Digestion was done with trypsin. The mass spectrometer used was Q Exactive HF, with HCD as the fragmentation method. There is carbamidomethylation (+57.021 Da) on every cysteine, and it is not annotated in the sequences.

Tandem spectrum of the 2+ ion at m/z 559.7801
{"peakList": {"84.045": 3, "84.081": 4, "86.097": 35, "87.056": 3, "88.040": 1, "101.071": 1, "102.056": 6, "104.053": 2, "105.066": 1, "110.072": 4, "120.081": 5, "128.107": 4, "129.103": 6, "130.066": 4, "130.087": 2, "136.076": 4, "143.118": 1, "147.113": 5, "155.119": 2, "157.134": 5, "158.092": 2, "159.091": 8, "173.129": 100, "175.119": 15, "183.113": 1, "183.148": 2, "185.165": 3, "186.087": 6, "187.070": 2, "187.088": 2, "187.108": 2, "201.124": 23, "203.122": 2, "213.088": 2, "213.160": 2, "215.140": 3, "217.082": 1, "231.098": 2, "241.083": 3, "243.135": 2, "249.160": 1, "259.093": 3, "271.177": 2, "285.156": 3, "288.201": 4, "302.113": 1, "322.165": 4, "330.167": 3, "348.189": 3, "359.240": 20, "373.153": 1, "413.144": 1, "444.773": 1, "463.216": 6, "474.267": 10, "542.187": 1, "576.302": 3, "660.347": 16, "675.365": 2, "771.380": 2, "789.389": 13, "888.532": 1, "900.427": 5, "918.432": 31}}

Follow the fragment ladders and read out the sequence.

Precursor at m/z 559.7801 and 2+, hence neutral mass 1117.546 Da.

Starting from water plus a proton (19.018), the y series reads from the C-terminus:
y1 175.119: +156.101 = R
y2 288.201: +113.082 = L/I
y3 359.240: +71.039 = A
y4 474.267: +115.027 = D
y5 660.347: +186.080 = W
y6 789.389: +129.042 = E
y7 918.432: +129.043 = E
What remains between the final y ion and the whole peptide (MH+)? 200.12 = a gap that could be L/I + S, or T + V

b series read N-terminus first; origin at a proton (1.007):
b2 201.124: +200.117 = a gap that could be L/I + S, or T + V
b3 330.167: +129.043 = E

Partial sequence: {200.117}EEWDALR. L is written for L/I.

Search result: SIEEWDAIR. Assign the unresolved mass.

SI weighs 200.116, for the gap of 200.117.
Its calculated mass is 1117.540 Da, and the precursor gives 1117.546.

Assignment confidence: very high
Peak labels: {"175.119": "y1", "288.201": "y2", "359.240": "y3", "474.267": "y4", "660.347": "y5", "789.389": "y6", "918.432": "y7", "201.124": "b2", "330.167": "b3", "158.092": "y1-NH3", "271.177": "y2-NH3", "322.165": "y5-NH3^2+", "771.380": "y6-H2O", "900.427": "y7-H2O", "183.113": "b2-H2O", "173.129": "a2", "187.070": "internal-DA", "215.140": "internal-IE-CO", "231.098": "internal-EE-CO", "241.083": "internal-EE-H2O", "243.135": "internal-IE", "259.093": "internal-EE", "302.113": "internal-WD", "373.153": "internal-WDA", "84.045": "imm E-H2O", "86.097": "imm L/I", "88.040": "imm D", "102.056": "imm E", "159.091": "imm W"}